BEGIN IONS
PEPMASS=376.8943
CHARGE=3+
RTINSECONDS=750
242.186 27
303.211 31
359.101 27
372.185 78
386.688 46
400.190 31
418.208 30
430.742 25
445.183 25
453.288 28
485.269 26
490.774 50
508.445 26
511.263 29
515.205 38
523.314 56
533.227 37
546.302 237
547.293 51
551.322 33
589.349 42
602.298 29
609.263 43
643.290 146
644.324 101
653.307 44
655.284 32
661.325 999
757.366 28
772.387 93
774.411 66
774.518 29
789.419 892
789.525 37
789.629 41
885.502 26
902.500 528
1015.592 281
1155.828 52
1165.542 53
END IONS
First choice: LLKLDVNASR
Estimated confidence: 95%
Alternative assignments: none found
Elemental formula: C49H89N15O15
Precursor mass error: -4.6 ppm
Intensity explained: 49%
Cleavages seen: 5 of 9
Residues the ladder does not order: V6-R10
What each peak is: [(242.19, "internal LK"), (372.19, "internal VNAS"), (546.30, "y5"), (661.33, "y6"), (774.41, "y7"), (902.50, "y8"), (1015.59, "y9")]

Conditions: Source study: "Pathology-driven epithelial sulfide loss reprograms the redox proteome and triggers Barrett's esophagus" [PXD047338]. Organism of origin: Homo sapiens. The study examines protein persulfidation and total proteome changes in esophageal epithelium across healthy squamous, reflux-exposed (GERD) and metaplastic (Barrett's esophagus) tissue from patients. Experimental models altering hydrogen sulfide levels are also used. The protein sample was treated with trypsin for digestion. The instrument was timsTOF Pro 2.